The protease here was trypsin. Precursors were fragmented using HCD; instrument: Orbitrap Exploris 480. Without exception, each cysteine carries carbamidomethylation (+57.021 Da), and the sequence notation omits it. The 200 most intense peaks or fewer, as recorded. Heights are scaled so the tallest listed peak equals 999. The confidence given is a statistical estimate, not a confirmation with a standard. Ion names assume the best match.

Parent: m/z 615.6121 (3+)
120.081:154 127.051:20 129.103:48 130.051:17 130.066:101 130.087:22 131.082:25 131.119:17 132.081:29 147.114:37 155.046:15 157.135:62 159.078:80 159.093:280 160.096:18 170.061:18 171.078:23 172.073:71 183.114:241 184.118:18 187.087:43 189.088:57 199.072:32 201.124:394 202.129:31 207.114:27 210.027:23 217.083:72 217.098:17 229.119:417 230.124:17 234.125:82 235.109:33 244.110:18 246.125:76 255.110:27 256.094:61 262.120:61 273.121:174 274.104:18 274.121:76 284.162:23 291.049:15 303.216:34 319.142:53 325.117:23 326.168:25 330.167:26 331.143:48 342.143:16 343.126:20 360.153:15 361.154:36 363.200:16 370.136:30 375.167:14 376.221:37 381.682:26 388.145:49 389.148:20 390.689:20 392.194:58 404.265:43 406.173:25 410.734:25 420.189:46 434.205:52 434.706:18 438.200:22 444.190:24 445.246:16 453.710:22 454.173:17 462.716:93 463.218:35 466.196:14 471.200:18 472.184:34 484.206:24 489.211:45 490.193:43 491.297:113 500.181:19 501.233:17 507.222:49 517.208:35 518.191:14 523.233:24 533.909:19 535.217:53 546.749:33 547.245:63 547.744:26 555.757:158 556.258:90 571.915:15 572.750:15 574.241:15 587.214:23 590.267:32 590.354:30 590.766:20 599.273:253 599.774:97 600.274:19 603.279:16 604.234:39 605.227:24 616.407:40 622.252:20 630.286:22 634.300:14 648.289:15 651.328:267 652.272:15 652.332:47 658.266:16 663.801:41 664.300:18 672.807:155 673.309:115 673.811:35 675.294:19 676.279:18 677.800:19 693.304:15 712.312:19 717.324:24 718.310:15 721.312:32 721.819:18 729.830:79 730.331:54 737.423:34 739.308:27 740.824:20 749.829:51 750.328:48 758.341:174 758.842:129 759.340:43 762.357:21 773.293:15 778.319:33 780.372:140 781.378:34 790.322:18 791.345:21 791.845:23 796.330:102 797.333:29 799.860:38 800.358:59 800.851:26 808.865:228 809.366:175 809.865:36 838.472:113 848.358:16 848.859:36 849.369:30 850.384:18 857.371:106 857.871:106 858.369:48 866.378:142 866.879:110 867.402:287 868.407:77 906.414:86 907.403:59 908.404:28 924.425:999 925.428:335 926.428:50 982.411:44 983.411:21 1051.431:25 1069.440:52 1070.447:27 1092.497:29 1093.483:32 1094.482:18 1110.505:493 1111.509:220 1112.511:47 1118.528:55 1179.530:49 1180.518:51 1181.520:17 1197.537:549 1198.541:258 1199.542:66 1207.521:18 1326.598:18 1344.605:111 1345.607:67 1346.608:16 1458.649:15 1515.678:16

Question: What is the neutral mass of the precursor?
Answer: From (m/z − 1.00728) × 3 we get 1843.814 Da.

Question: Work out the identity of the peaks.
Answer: F immonium (120.081), y1-18 (129.103), y1-17 (130.087), int. TG-28 (131.082), y1 (147.114), int. TG (159.078), W immonium (159.093), W immonium 13C (160.096), int. ST-18 (171.078), int. GN (172.073), int. ST (189.088), int. DT-18 (199.072), a2 (201.124), a2 13C (202.129), int. FS-28 (207.114), int. DT (217.083), int. FS-18 (217.098), b2 (229.119), b2 13C (230.124), int. NF-28 (234.125), int. FS (235.109), int. WG (244.110), int. SW-28 (246.125), int. TGN-18 (255.110), int. DTG-18 (256.094), int. NF (262.120), int. TGN (273.121), int. DTG (274.104), int. SW (274.121), y2 (303.216), int. GNF (319.142), y5^2 (326.168), b3 (330.167), int. SWG (331.143), y6-18^2 (381.682), int. DTGN (388.145), int. DTGN 13C (389.148), y6^2 (390.689), y3 (404.265), int. GNFS (406.173), int. TGNF (420.189), y7^2 (434.205), y7^2 13C (434.706), y8-18^2 (453.710), y8^2 (462.716), y8^2 13C (463.218), b5-17 (484.206), y4 (491.297), b5 (501.233), y9-18^2 (546.749), y9-17^2 (547.245), y9-17^2 13C (547.744), y9^2 (555.757), y9^2 13C (556.258), y10-18^2 (590.267), y10-18^2 13C (590.766), y10^2 (599.273), y10^2 13C (599.774), y10^2 13C2 (600.274), b6-18 (630.286), y5-17 (634.300), y5 (651.328), y5 13C (652.332), y11-18^2 (663.801), y11-18^2 13C (664.300), y11^2 (672.807), y11^2 13C (673.309), y11^2 13C2 (673.811), b7-18 (717.324), b7-17 (718.310), y12-17^2 (721.312), y12-17^2 13C (721.819), y12^2 (729.830), y12^2 13C (730.331), y13-17^2 (749.829), y13-17^2 13C (750.328), y13^2 (758.341), y13^2 13C (758.842), y13^2 13C2 (759.340), y6-18 (762.357), y6 (780.372), y6 13C (781.378), y14-18^2 (799.860), y14-17^2 (800.358), y14^2 (808.865), y14^2 13C (809.366), y14^2 13C2 (809.865), y7-17 (850.384), y15-18^2 (857.371), y15-18^2 13C (857.871), y15-18^2 13C2 (858.369), y15^2 (866.378), y15^2 13C (866.879), y7 (867.402), y7 13C (868.407), y8-18 (906.414), y8-17 (907.403), y8-17 13C (908.404), y8 (924.425), y8 13C (925.428), y8 13C2 (926.428), y9-18 (1092.497), y9-17 (1093.483), y9-17 13C (1094.482), y9 (1110.505), y9 13C (1111.509), y9 13C2 (1112.511), y10-18 (1179.530), y10-17 (1180.518), y10-17 13C (1181.520), y10 (1197.537), y10 13C (1198.541), y10 13C2 (1199.542), y11-18 (1326.598), y11 (1344.605), y11 13C (1345.607), y11 13C2 (1346.608), y12 (1458.649), y13 (1515.678)

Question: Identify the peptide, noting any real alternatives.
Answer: LDTGNFSWGSECSTRK - 99%